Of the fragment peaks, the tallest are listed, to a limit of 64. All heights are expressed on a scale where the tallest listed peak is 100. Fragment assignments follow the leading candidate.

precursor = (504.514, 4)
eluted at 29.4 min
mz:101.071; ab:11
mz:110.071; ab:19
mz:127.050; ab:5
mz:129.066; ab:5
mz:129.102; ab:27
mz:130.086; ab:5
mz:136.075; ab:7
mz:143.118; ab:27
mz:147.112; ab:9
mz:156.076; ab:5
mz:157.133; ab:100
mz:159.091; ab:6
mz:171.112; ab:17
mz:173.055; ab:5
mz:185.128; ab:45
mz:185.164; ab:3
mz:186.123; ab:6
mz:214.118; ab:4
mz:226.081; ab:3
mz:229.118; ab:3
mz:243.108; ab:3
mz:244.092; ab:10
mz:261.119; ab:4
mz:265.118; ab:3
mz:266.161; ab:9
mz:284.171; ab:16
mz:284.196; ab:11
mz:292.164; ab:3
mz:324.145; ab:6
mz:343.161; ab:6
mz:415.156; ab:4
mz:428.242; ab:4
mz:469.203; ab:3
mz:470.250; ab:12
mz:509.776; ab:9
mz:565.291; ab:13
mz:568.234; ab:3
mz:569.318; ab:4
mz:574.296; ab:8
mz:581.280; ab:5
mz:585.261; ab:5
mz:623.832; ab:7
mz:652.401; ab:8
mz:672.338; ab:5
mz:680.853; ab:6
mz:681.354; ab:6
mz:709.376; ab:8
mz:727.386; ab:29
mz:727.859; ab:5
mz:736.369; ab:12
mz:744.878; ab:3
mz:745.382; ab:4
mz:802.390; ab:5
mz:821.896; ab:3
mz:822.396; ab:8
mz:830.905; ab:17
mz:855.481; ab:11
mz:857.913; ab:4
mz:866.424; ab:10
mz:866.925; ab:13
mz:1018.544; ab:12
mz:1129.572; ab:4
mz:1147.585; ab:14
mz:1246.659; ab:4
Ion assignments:
mz,ion
147.112,y1 +K
284.171,y2 +H
470.250,y3 +W
569.318,y4 +V
727.386,y6 +GT
855.481,y7 +K
428.242,y7^2
1018.544,y8 +Y
509.776,y8^2
1147.585,y9 +E
574.296,y9^2
1246.659,y10 +V
623.832,y10^2
680.853,y11^2 +N
744.878,y12^2 +Q
802.390,y13^2 +D
830.905,y14^2 +G
185.128,b2 +AI
284.196,b3 +V
129.102,y1-H2O
130.086,y1-NH3
266.161,y2-H2O
709.376,y6-H2O
1129.572,y9-H2O
565.291,y9-H2O^2
672.338,y11-NH3^2
736.369,y12-NH3^2
821.896,y14-H2O^2
822.396,y14-NH3^2
157.133,a2
129.066,internal-AG
143.118,internal-VA-CO
171.112,internal-VA
173.055,internal-GD
186.123,internal-KG
214.118,internal-NV
229.118,internal-VE
243.108,internal-QN
244.092,internal-DQ
292.164,internal-YK
324.145,internal-WH
343.161,internal-NVE
415.156,internal-GDQN
101.071,Q immonium
110.071,H immonium
136.075,Y immonium
159.091,W immonium
681.354,y11^2 iso1
745.382,y12^2 iso1
Rank 1: AIVAGDQNVEYKGTVWHK (0.99)
PTMs: none
Molecular formula: C91H139N25O27
Backbone bonds with an ion: 15 of 17
Protein: Four and a half LIM domains protein 1 (FHL1, Q13642)
Residues: 107-124
Organism: Homo sapiens
Neutral mass: 2014.027 Da

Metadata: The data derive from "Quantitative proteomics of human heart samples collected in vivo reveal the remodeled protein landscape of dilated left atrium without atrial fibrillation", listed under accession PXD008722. The biological source of the sample is Homo sapiens. Conditions of this sample: material: right atrium biopsy; clinical group: mitral valve regurgitation; fraction: 3. The peptides come from proteins digested with trypsin. Setup: Q Exactive, HCD.